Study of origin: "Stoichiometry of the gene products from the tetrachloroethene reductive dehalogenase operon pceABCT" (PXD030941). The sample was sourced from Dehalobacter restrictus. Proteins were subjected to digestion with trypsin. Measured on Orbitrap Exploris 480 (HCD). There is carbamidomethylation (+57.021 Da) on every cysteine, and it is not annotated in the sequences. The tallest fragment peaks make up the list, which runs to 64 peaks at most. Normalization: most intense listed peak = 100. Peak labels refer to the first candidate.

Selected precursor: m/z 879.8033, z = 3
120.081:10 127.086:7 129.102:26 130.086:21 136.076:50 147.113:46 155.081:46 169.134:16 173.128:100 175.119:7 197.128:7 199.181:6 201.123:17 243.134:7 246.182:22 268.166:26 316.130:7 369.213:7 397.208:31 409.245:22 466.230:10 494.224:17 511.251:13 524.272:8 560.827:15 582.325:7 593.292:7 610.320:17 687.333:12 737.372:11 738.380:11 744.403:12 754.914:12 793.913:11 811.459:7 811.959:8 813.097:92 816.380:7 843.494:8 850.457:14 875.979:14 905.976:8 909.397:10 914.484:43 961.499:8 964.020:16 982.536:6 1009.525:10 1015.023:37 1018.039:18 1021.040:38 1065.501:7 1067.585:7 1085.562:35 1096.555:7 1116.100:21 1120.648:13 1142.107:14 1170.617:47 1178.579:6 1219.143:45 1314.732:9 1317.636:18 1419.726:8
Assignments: 147.113 -> y1; 246.182 -> y2; 409.245 -> y3; 524.272 -> y4; 687.333 -> y5; 816.380 -> y6; 1317.636 -> y11; 737.372 -> y12++; 793.913 -> y13++; 850.457 -> y14++; 914.484 -> y15++; 964.020 -> y16++; 1021.040 -> y17++; 1085.562 -> y18++; 1142.107 -> y19++; 1170.617 -> y20++; 1219.143 -> y21++; 813.097 -> y21+++; 201.123 -> b2; 129.102 -> y1-H2O; 130.086 -> y1-NH3; 905.976 -> y15-NH3++; 173.128 -> a2; 127.086 -> int(PG-CO); 155.081 -> int(PG); 243.134 -> int(LE); 268.166 -> int(IPG); 397.208 -> int(PGLE); 511.251 -> int(PGLEN); 610.320 -> int(PGLENV); 136.076 -> imm(Y)
Peptide: SIPGLENVQILRPGYAIEYDYVK, probability 0.99
Chemical formula: C122H189N29O36
Calculated mass: 2636.3850 Da
Intensity explained: 71%
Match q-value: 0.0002
Protein: tRNA uridine 5-carboxymethylaminomethyl modification enzyme MnmG (mnmG, A0A857DPC1)
Organism: Dehalobacter restrictus
Measured neutral mass: 2636.388 Da
Order not shown by the fragments: S1-I2, P13-I17